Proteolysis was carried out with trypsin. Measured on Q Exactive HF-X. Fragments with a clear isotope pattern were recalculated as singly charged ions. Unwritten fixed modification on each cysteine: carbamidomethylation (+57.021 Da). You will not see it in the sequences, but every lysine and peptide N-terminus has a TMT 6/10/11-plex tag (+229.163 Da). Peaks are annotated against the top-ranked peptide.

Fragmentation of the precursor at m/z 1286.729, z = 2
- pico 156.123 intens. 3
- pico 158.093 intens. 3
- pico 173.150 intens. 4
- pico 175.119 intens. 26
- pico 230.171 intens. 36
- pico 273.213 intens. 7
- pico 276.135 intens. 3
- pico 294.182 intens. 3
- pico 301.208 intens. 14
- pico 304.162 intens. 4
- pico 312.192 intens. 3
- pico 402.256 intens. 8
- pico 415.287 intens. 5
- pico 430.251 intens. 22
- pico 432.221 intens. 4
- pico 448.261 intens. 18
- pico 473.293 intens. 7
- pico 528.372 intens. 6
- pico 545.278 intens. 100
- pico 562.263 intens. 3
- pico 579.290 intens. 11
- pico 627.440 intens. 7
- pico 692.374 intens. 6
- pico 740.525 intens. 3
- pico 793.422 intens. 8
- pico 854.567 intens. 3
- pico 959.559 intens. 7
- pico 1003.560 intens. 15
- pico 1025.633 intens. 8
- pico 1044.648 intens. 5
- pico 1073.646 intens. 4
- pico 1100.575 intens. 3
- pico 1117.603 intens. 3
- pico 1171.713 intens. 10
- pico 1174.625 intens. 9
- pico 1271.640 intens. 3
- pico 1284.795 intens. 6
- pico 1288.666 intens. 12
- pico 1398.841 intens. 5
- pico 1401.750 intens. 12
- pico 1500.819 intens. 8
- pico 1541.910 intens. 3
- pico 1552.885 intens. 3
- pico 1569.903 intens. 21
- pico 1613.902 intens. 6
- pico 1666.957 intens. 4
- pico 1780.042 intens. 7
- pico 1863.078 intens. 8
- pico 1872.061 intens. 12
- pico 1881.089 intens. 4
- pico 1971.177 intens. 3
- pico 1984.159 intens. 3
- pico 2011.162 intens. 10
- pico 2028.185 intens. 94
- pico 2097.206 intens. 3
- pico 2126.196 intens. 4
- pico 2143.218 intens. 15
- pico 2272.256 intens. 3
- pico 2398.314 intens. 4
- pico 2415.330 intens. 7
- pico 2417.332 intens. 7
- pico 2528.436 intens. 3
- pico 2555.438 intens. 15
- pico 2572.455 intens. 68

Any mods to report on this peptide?
Yes. Modification(s): deamidation on N3.

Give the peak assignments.
175.119 y1 | 304.162 y2 | 432.221 y3 | 579.290 y4 | 692.374 y5 | 793.422 y6 | 1003.560 y8 | 1117.603 y9 | 1174.625 y10 | 1288.666 y11 | 1401.750 y12 | 1500.819 y13 | 1613.902 y14 | 1971.177 y15 | 2028.185 y16 | 2143.218 y17 | 2272.256 y18 | 301.208 b1 | 430.251 b2 | 545.278 b3 | 959.559 b5 | 1171.713 b7 | 1284.795 b8 | 1398.841 b9 | 1569.903 b11 | 1666.957 b12 | 1780.042 b13 | 1881.089 b14 | 158.093 y1-17 | 562.263 y4-17 | 1100.575 y9-17 | 1271.640 y11-17 | 2011.162 y16-17 | 2126.196 y17-17 | 1552.885 b11-17 | 1863.078 b14-18 | 273.213 a1 | 402.256 a2 | 1541.910 a11 | 2572.455 precursor | 276.135 FQ internal | 294.182 PIT-18 internal | 312.192 PIT internal | 415.287 GK internal | 528.372 GKL internal | 627.440 GKLV internal | 230.171 tag ion

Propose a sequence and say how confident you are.
AEN[+0.9840]GKLVINGNPITIFQER (99%)